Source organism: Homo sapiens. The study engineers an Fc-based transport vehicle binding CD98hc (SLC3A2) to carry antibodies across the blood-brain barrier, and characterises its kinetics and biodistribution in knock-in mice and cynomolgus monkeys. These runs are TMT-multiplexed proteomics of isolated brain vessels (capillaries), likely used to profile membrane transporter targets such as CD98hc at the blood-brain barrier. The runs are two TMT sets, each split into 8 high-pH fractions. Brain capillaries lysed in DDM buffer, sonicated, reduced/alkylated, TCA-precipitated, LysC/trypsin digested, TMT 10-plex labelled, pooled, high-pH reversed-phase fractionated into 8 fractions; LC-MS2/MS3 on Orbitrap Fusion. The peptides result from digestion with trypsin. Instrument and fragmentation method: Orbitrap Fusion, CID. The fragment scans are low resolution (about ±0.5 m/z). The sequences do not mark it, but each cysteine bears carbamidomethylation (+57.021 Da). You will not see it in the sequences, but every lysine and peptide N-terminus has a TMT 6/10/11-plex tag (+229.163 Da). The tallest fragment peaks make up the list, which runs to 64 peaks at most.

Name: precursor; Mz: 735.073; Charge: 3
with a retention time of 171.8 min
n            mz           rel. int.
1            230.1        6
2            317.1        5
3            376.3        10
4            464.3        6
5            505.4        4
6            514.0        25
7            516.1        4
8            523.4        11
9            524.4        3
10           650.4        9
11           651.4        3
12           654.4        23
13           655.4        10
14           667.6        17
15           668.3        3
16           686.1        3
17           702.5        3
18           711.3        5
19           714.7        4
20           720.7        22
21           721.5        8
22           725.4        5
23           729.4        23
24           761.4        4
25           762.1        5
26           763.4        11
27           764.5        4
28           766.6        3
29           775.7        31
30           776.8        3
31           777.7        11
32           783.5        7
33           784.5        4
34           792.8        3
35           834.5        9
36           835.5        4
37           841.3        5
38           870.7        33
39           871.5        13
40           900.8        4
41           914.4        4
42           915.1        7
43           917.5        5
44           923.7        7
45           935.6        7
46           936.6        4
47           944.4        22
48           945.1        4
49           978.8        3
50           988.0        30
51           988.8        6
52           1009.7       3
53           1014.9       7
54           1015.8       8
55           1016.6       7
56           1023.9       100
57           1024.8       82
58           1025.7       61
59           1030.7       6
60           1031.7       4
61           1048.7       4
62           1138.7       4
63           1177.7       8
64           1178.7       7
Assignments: y1 +K = 376.3; y2 +F = 523.4; y3 +M = 654.4; y4 +E = 783.5; y6^2+ +RS = 514.0; y10^2+ = 720.7; y11^2+ +L = 777.7; y12^2+ +W = 870.7; y13^2+ +F = 944.4; b1 +S = 317.1; b2 +F = 464.3; b3 +W = 650.4; b4 +L = 763.4; b5 +A = 834.5; b6 +T = 935.6; b7 +I = 1048.7; b8 +E = 1177.7; b9^2+ +R = 667.6; b11^2+ +SE = 775.7; b13^2+ +MF = 914.4; y2-18 = 505.4; b6-18 = 917.5; b7-18 = 1030.7; p-18^3+ = 729.4; y2 iso1 = 524.4; b3 iso1 = 651.4; y3 iso1 = 655.4; b4 iso1 = 764.5; y4 iso1 = 784.5; b5 iso1 = 835.5; b6 iso1 = 936.6; b7-18 iso1 = 1031.7; b8 iso1 = 1178.7
Best match: SFWLATIERSEMFK (confidence 99%)
Mods: only the fixed ones; Theoretical neutral mass: 2202.1913 Da; Explained intensity: 46%; Backbone bonds with an ion: 13 of 13; Protein match: Collagen alpha-1(IV) chain (COL4A1, P02462); Residues: 1630-1643; Species: Homo sapiens; Residues whose order the peaks leave open: none